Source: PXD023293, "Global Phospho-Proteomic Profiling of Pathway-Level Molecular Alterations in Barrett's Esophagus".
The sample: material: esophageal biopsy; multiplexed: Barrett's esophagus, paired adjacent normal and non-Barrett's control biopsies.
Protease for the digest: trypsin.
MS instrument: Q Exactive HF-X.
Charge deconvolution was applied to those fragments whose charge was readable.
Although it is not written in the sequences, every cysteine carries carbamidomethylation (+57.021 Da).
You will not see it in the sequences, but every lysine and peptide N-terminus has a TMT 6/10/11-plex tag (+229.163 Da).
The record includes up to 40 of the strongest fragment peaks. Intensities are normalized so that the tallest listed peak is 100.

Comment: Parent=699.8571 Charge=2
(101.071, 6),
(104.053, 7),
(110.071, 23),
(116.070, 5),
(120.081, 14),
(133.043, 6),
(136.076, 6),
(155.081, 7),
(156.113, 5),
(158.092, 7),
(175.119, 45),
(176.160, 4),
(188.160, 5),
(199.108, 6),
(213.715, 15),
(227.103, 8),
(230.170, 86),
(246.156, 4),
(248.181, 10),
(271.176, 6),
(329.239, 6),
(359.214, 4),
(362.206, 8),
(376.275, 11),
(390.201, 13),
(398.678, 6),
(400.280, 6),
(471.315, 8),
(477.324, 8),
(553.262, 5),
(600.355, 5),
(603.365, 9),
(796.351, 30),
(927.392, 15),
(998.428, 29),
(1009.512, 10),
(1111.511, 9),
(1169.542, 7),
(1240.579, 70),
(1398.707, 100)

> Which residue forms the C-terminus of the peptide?
Arginine, i.e. R.

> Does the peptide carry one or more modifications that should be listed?
No, there is none to report.

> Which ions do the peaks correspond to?
Imm-M = 104.053, Imm-C(cam) = 133.043, Imm-Y = 136.076, y1-NH3 = 158.092, y1 = 175.119, cleaved tag = 230.170, y2-NH3 = 271.176, a1 = 362.206, b1 = 390.201, b2 = 553.262, y5 = 603.365, b4 = 796.351, b5 = 927.392, b6 = 998.428, y8 = 1009.512, b7 = 1111.511, precursor = 1398.707

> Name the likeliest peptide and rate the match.
CYNEMALIR
Match confidence: 99%

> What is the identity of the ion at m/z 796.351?
The peak at m/z 796.351 belongs to b4, i.e. the first 4 residues (CYNE), charge 1+.